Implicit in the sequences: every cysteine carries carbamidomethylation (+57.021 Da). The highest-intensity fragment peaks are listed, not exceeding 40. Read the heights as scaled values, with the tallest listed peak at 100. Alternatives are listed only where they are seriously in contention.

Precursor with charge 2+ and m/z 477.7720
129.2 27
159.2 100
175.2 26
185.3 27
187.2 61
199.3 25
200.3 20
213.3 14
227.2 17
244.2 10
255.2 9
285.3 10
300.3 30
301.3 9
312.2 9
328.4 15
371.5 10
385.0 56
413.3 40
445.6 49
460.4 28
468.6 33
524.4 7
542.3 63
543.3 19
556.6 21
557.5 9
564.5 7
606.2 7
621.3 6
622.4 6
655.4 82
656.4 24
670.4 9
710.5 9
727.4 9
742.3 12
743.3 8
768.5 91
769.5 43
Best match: SVLLETHR (secure)
PTMs: none; Calculated mass: 953.5294 Da; Bonds covered: 5 of 7; Taxon: Arabidopsis thaliana; Precursor neutral mass: 953.529 Da; Stretches of unproven order: S1-V2, E5-T6
Peak assignments: 159.2 a2; 175.2 y1; 187.2 b2; 300.3 b3; 312.2 y2; 328.4 y5 2+; 385.0 y6 2+; 413.3 y3 or b4; 468.6 parent-H2O 2+; 542.3 y4; 543.3 y4 M+1; 655.4 y5; 656.4 y5 M+1; 768.5 y6; 769.5 y6 M+1

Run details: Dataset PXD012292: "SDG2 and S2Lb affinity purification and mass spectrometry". The analysed material came from Arabidopsis thaliana. Conditions of this sample: material: seedlings; time: 10 days old. The enzyme used for digestion was trypsin. MS instrument: Orbitrap Fusion. The fragment scans are low resolution (about ±0.5 m/z).